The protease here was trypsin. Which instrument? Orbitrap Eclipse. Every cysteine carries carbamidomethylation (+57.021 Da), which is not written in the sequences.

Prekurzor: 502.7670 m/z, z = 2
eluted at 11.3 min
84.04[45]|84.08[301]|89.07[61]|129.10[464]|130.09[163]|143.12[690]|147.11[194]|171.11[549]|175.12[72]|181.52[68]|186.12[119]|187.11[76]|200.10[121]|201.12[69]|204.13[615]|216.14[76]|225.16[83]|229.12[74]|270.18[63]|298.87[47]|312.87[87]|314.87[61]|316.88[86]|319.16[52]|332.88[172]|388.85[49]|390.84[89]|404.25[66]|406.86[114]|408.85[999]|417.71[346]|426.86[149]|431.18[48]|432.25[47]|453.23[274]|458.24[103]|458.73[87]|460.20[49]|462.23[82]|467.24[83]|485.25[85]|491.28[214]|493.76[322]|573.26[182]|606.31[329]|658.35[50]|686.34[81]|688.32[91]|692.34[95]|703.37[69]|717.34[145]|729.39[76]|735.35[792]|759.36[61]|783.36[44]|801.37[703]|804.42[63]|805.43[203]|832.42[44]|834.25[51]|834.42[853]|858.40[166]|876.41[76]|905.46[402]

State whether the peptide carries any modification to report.
No, none.

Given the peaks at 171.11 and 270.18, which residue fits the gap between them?
A residue mass of 99.07, that of valine (V), matches the observed gap of 99.07.

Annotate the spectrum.
147.11: y1, 404.25: y3, 491.28: y4, 606.31: y5, 735.35: y6, 834.42: y7, 417.71: y7++, 905.46: y8, 453.23: y8++, 171.11: b2, 270.18: b3, 129.10: y1-H2O, 130.09: y1-NH3, 717.34: y6-H2O, 143.12: a2, 493.76: precursor-H2O++, 201.12: internal-VE-CO, 216.14: internal-SK, 229.12: internal-VE, 431.18: internal-VEDS, 460.20: internal-EDSK, 84.04: E-H2O immonium, 84.08: K-NH3 immonium

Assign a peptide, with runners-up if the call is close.
- VAVEDSKEK: almost certain

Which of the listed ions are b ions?
b2 and b3.

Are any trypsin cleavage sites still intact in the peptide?
1, after K7.

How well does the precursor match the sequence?
The mass error is +0.9 ppm, as the calculated m/z is 502.7666.

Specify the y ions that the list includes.
y1, y3, y4, y5, y6, y7 and y8.